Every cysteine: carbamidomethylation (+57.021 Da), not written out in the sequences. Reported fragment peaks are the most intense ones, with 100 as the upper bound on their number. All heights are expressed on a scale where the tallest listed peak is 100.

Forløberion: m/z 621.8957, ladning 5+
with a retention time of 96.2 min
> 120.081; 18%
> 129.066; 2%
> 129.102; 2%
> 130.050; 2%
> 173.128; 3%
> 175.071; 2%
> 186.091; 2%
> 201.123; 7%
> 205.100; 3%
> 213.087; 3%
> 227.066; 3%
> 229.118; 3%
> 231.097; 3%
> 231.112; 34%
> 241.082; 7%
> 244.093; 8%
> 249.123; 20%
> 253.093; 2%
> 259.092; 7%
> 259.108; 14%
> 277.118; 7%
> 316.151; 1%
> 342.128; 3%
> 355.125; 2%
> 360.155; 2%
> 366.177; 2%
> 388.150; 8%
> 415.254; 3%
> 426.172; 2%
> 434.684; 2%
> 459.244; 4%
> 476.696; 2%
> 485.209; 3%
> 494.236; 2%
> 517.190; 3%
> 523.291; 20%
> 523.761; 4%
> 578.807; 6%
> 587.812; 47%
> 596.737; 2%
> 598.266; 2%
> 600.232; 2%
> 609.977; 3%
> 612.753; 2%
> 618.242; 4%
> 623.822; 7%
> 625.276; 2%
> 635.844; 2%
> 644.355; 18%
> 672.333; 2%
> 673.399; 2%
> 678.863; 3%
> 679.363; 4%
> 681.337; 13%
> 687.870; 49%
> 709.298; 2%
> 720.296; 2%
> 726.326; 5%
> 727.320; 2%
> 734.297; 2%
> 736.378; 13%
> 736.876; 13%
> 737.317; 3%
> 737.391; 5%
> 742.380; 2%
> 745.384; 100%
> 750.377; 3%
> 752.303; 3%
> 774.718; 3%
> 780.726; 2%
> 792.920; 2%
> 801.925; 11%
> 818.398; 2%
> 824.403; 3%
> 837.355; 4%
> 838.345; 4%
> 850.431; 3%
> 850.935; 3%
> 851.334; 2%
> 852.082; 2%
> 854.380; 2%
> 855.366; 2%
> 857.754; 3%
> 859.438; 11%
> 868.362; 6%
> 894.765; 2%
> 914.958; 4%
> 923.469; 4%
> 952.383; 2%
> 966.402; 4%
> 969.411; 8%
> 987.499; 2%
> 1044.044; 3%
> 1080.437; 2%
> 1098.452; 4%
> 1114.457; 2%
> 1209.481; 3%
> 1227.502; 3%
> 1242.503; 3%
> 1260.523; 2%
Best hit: EFEETMDHLQQDIDSLESERGALREK, 99%
Theoretical neutral mass: 3104.4357 Da
Matched intensity: 72%
Backbone bonds with an ion: 15 of 25
Protein match: Dynactin subunit 1 (LOC113492373, A0A7E5VBP3)
Organism: Trichoplusia ni
Neutral mass: 3104.442 Da
Stretches of unproven order: E1-F2, T5-H8, S18-E19, G21-A22, L23-K26
Annotated peaks: 745.384 y13²⁺; 687.870 y12²⁺; 587.812 y10²⁺; 523.291 y9²⁺; 249.123 a2; 120.081 Imm-F; 644.355 y11²⁺; 259.108 b2-H2O; 736.876 y13-NH3²⁺; 736.378 y13-H2O²⁺; 859.438 y15²⁺; 801.925 y14²⁺; 388.150 b3-H2O; 244.093 int. QD; 259.092 int. EE; 201.123 int. SL; 241.082 int. EE-H2O; 277.118 b2; 578.807 y10-H2O²⁺; 923.469 y16²⁺; 618.242 b5-H2O; 914.958 y16-NH3²⁺; 679.363 y12-NH3²⁺; 173.128 int. SL-CO; 1242.503 b10-H2O; 229.118 int. DI; 213.087 int. ET-H2O; 850.935 y15-H2O²⁺ 13C; 231.097 int. ET; 415.254 y7²⁺; 752.303 b12²⁺; 850.431 y15-H2O²⁺; 517.190 b4-H2O; 857.754 y22³⁺; 1044.044 y18²⁺; 678.863 y12-H2O²⁺; 792.920 y14-H2O²⁺; 987.499 y17²⁺; 1260.523 b10; 253.093 int. DH; 494.236 int. DHLQ; 1114.457 b9-H2O; 129.102 y1-H2O; 673.399 y6; 129.066 int. GA; 854.380 b22³⁺; 635.844 y11-NH3²⁺; 366.177 int. DHL; 316.151 int. IDS

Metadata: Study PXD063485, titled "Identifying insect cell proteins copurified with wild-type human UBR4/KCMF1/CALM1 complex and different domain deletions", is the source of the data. The specimen is from Trichoplusia ni. Recorded for this sample: strain: High Five cells; material: purified recombinant human UBR4/KCMF1/CALM1 complex with copurified insect proteins; extract: HisTrap affinity and size-exclusion purification. The digest was prepared with trypsin. Instrument and fragmentation method: Orbitrap Exploris 480, HCD.